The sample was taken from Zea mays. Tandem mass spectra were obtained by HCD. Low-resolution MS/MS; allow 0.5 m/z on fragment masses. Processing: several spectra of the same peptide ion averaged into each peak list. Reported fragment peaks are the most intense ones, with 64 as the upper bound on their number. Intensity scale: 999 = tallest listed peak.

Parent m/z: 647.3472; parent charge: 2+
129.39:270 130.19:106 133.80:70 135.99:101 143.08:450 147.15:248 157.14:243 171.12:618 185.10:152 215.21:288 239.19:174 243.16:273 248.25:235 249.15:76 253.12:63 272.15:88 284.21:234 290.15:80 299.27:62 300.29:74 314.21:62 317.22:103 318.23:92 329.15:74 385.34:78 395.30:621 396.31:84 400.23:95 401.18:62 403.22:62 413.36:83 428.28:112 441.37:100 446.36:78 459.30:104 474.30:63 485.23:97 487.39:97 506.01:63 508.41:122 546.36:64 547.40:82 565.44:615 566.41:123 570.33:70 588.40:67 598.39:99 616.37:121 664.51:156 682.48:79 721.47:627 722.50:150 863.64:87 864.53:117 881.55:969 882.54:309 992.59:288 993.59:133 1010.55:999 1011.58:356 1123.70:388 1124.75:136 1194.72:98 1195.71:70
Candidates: {"VAIEC[Carbamidomethyl]GVGIFTK": 0.99}
Calculated monoisotopic mass: 1292.6799 Da
Matched intensity: 69%
Order not fixed by the main ion series: none
Ion assignments: a2 (143.08); y1 (147.15); b2 (171.12); y2 (248.25); b3 (284.21); a4 (385.34); y3 (395.30); y3 iso1 (396.31); b4 (413.36); y8++ (441.37); y9++ (506.01); y4 (508.41); y5-H2O (547.40); y5 (565.44); y5 iso1 (566.41); y6 (664.51); y7 (721.47); y7 iso1 (722.50); y8-NH3 (864.53); y8 (881.55); y8 iso1 (882.54); y9-H2O (992.59); y9-H2O iso1 (993.59); y9 (1010.55); y9 iso1 (1011.58); y10 (1123.70); y10 iso1 (1124.75); y11 (1194.72); y11 iso1 (1195.71)